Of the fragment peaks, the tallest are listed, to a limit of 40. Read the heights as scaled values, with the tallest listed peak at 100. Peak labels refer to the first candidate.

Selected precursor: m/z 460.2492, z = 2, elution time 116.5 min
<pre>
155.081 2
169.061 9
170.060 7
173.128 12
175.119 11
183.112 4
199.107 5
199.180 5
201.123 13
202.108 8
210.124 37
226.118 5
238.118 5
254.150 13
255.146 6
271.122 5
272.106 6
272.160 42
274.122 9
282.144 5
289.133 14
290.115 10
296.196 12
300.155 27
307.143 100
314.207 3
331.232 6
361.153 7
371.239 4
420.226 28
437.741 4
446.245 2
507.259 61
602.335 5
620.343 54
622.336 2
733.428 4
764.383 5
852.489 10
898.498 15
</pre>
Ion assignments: 307.143 y2, 420.226 y3, 620.343 y5, 733.428 y6, 300.155 b3, 289.133 y2-H2O, 290.115 y2-NH3, 602.335 y5-H2O, 169.061 b2-H2O, 282.144 b3-H2O, 272.160 a3, 173.128 int. LS-CO, 183.112 int. LS-H2O, 201.123 int. LS, 274.122 int. LC[Carbamidomethyl], 296.196 int. LSL-H2O, 314.207 int. LSL
Assignment: EGLSLLC[Carbamidomethyl]K
Chance of being right: 0.90
Monoisotopic mass: 918.4845 Da
Mass error: -0.7 ppm
Explained intensity: 60%
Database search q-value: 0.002
Observed mass: 918.484 Da

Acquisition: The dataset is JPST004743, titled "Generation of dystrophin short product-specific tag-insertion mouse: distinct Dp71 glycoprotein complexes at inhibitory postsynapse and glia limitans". Taxon: Mus musculus. Peptides were produced with trypsin as the protease. The peptide ions were fragmented by HCD; the mass spectrometer was Q Exactive.